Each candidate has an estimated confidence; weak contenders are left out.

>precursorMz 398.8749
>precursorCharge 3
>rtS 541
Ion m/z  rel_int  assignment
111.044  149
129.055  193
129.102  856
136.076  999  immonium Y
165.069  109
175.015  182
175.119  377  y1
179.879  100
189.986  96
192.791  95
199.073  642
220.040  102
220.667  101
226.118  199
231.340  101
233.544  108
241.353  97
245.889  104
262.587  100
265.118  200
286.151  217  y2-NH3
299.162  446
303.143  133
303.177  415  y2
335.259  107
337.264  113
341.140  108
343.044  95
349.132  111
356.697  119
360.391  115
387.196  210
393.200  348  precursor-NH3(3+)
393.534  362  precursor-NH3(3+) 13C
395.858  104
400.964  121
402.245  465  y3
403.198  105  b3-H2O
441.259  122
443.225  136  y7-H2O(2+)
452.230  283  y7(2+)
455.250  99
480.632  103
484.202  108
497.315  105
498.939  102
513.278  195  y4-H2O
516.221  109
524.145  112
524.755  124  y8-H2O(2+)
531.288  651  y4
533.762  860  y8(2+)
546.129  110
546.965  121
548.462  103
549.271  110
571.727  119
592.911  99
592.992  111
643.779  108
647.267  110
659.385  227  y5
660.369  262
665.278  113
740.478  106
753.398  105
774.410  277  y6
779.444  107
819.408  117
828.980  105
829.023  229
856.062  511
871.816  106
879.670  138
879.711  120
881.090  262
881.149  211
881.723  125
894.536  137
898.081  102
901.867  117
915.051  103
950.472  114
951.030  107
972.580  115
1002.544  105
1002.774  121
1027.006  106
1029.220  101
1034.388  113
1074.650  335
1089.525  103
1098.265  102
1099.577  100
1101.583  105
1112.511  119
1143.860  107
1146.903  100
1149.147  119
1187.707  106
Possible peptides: {"KYEDKEVQR": "confident, 99%"}
Modifications: none; Theoretical neutral mass: 1193.6041 Da; Error: -1.0 ppm; Bond coverage: 8 of 8; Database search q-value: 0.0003; From protein: Uncharacterized protein (CHLRE_02g080700v5, A8I7T8); Taxon: Chlamydomonas reinhardtii; Order taken from the database: none

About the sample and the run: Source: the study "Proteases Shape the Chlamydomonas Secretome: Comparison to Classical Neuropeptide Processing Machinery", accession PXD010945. Derived from Chlamydomonas reinhardtii. The sample: material: soluble secretome of mating gametes; extract: SDS-PAGE gel slice, tryptic digest. The digest was prepared with trypsin. For these measurements the instrument was Orbitrap Fusion.